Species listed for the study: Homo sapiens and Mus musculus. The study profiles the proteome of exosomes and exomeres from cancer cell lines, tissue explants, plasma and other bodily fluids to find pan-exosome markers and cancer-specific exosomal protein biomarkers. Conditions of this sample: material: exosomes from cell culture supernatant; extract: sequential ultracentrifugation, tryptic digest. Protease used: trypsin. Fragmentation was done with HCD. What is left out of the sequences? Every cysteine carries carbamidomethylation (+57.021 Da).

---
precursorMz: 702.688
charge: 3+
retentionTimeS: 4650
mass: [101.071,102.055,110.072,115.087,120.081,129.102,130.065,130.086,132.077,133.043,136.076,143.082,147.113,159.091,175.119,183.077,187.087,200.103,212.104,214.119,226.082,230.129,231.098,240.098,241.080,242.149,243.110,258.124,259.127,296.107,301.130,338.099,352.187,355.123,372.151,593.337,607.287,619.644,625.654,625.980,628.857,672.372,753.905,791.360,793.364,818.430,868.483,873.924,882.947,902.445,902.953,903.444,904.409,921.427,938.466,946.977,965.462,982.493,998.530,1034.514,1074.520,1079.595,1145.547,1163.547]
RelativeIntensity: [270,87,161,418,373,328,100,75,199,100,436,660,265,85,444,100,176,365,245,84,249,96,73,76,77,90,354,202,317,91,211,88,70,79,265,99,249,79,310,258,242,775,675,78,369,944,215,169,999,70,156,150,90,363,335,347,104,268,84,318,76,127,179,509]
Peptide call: AAAQEQ(deam)YSAAVARGESAGLVR
ID confidence: good
Theoretical neutral mass: 2105.0501 Da | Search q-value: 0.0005 | Protein: Inter-alpha-trypsin inhibitor heavy chain H4 (ITIH4, Q3T052) | Position in protein: 100-120
Assignments:
mz,ion
882.947,y(17)++
818.430,y(16)++
672.372,y(14)++
753.905,y(15)++
143.082,b(2)
175.119,y(1)
136.076,imm Y
115.087,a(2)
200.103,internal-AQ
946.977,y(18)++
938.466,y(18)-NH3++
101.071,imm Q
982.493,y(19)++
628.857,y(13)++
593.337,y(12)++
242.149,internal-AAV
102.055,imm E
214.119,b(3)
998.530,y(10)-NH3